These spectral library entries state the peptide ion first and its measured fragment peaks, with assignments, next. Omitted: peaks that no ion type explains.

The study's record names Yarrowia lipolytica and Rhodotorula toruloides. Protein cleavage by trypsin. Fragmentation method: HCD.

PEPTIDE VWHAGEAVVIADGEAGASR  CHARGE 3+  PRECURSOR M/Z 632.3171
110.070 4 imm. H
157.133 6 int IA-CO
159.091 7 imm. W
175.118 7 y1
185.128 4 int IA
185.164 8 int VI-CO
187.070 6 int GE
213.158 6 int VI
262.149 4 y2
300.155 5 int EAV
302.098 3 int DGE
333.188 5 y3
373.136 3 int ADGE
376.180 3 b7^2
390.209 26 y4
423.212 5 b3
425.713 16 b8^2
461.246 39 y5
473.733 4 y10^2
475.247 13 b9^2
494.247 7 b4
531.788 4 b10^2
551.277 3 b5
590.289 14 y6
647.310 61 y7
680.314 12 b6
723.358 4 a7
744.323 3 y8-H2O
751.351 41 b7
762.337 86 y8
815.363 8 y9-H2O
833.374 94 y9
850.420 98 b8
928.444 4 y10-H2O
931.472 3 b9-H2O
946.458 38 y10
949.487 100 b9
1045.522 6 y11
1062.568 12 b10
Match probability: 0.99

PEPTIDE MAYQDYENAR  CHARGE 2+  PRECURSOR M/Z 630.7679
136.075 48 imm. Y
175.089 28 a2
175.118 7 y1
203.084 25 b2
292.128 19 int YQ
360.199 9 y3
366.147 13 b3
439.193 9 y7-H2O^2
489.241 11 y4
521.218 7 y8-NH3^2
529.730 23 y8^2
609.233 4 b5
652.304 33 y5
767.331 100 y6
878.365 24 y7-NH3
895.389 59 y7
1058.451 62 y8
1129.485 26 y9
Match probability: 0.99

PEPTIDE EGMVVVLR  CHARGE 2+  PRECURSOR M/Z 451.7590
158.093 3 y1-NH3
169.060 7 b2-H2O
171.148 8 int VV-CO
175.118 21 y1
187.070 11 b2
199.144 6 int VV
231.114 6 int MV
243.672 3 y4^2
288.202 15 y2
293.208 5 y5^2
300.100 19 b3-H2O
318.111 7 b3
387.270 56 y3
399.168 22 b4-H2O
486.338 100 y4
585.407 47 y5
716.446 8 y6
773.464 6 y7
Match probability: 0.99